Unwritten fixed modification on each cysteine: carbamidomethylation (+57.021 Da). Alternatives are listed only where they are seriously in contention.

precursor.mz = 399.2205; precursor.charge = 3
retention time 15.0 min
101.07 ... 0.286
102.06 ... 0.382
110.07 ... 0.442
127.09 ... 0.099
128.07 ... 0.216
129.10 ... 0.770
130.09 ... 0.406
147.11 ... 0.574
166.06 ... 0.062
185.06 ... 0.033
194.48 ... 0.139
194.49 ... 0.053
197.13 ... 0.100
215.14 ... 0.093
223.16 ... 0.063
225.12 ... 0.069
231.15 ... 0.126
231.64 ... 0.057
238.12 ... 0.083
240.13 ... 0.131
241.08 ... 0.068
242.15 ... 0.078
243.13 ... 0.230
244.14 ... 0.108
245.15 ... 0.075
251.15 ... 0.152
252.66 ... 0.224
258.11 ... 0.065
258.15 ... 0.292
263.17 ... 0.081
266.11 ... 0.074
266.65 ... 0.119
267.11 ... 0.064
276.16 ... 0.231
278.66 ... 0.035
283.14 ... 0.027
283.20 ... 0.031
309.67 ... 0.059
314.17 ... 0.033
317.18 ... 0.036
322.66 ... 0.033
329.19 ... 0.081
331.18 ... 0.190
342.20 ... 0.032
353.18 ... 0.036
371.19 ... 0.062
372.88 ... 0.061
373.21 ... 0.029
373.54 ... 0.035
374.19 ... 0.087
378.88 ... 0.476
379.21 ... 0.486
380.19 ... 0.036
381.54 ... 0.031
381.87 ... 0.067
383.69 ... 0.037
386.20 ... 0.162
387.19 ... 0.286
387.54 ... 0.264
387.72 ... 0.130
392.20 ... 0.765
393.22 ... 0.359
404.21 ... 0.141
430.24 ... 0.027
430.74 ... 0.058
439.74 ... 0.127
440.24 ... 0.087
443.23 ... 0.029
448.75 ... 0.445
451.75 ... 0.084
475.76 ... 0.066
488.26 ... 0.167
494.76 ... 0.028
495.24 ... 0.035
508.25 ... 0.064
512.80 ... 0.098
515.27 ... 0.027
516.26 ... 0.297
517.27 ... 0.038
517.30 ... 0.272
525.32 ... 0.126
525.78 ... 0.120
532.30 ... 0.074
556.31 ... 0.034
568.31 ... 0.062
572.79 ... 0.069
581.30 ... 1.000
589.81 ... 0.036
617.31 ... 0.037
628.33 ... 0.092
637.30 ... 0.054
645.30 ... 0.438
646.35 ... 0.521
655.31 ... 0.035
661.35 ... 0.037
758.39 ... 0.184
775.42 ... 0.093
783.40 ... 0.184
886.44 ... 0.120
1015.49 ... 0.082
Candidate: [Carbamyl]-QKLHELQEK
Match confidence: almost certain, 98%
Other possibilities: none close
Modifications: carbamylation on the N-terminus | Formula: C51H86N16O17 | Monoisotopic mass: 1194.6357 Da | Precursor error: +3.3 ppm | Protein's organism: Homo sapiens | Neutral mass: 1194.640 Da | Residues whose order the peaks leave open: none
Identified fragments:
y1	147.11
y2	276.16
y3	404.21
y4	517.30
y5	646.35
y6	783.40
y6²⁺	392.20
y7²⁺	448.75
y8²⁺	512.80
y8³⁺	342.20
y1-H2O	129.10
y1-NH3	130.09
y2-H2O	258.15
y3-H2O	386.20
y3-NH3	387.19
y5-H2O	628.33
y6-NH3²⁺	383.69
y7-H2O²⁺	439.74
y7-NH3²⁺	440.24
b2-NH3	283.14
b4-H2O	532.30
b4-H2O²⁺	266.65
b5-H2O	661.35
b5-H2O²⁺	331.18
b6-NH3	775.42
b6-H2O²⁺	387.72
b7-H2O²⁺	451.75
precursor-H2O³⁺	393.22
internal EL-CO	215.14
internal LH-CO	223.16
internal EL-H2O	225.12
internal LQ	242.15
internal EL	243.13
internal LH	251.15
internal QE	258.11
internal HE	267.11
internal ELQ-H2O	353.18
internal ELQ	371.19
internal LHE	380.19
internal HELQ	508.25
Q immonium	101.07
E immonium	102.06
H immonium	110.07

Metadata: The sample is from Homo sapiens. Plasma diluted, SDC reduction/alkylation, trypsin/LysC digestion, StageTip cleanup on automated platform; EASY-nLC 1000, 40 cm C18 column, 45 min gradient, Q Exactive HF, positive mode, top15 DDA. The sample: material: blood plasma; clinical group: obesity; extract: undepleted plasma digest. Peptides were produced with trypsin as the protease. Fragmented by HCD.